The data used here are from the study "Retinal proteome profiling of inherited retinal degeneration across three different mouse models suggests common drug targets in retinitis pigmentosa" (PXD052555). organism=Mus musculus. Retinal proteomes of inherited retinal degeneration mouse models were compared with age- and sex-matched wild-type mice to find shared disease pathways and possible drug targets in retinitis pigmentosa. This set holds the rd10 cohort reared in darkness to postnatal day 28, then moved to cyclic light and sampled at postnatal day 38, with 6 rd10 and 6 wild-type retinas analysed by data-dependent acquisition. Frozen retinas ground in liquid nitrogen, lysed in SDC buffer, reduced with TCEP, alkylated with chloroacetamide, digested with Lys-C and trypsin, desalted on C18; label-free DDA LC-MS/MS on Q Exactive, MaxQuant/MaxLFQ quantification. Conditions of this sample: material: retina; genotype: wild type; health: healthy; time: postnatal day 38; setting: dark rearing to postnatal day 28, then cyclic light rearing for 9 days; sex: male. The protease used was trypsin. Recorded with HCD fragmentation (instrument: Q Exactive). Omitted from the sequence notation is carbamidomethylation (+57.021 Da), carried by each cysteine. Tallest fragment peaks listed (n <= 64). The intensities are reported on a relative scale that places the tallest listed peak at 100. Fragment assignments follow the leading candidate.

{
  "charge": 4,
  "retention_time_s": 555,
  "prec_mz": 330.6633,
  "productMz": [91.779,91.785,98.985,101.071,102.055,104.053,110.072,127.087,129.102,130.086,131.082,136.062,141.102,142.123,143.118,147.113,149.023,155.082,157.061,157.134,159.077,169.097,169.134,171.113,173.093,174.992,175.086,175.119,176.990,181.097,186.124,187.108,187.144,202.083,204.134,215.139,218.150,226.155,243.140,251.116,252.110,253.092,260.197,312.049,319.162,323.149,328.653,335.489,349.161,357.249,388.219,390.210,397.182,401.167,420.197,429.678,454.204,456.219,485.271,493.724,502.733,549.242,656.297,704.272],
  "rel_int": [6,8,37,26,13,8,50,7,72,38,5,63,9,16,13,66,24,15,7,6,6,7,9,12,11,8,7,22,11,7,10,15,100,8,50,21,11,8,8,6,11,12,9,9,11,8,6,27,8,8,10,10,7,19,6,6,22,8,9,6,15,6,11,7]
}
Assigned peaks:
a2: 187.14
y1-H2O: 129.10
y1: 147.11
Imm-H: 110.07
y2: 204.13
y1-NH3: 130.09
y10(3+): 335.49
y9(2+): 454.20
b2: 215.14
internal PG: 155.08
y10(2+): 502.73
y2-NH3: 187.11
Imm-E: 102.06
internal HD: 253.09
y3: 319.16
y6: 656.30
internal GGH: 252.11
y2-H2O: 186.12
y4: 456.22
internal PGGH: 349.16
internal PG-CO: 127.09
y7(2+): 397.18
y6(2+): 328.65
internal PGGHA: 420.20
internal PGGHAE: 549.24
y10-H2O(2+): 493.72
First choice: TLTPGGHAEHDGK
Assignment confidence: almost certain, 99%
PTMs: none
Elemental formula: C55H86N18O20
Mass error: -1.9 ppm
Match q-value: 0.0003
Organism: Mus musculus
Neutral mass: 1318.624 Da
Residues whose order the peaks leave open: T1-L2, A8-E9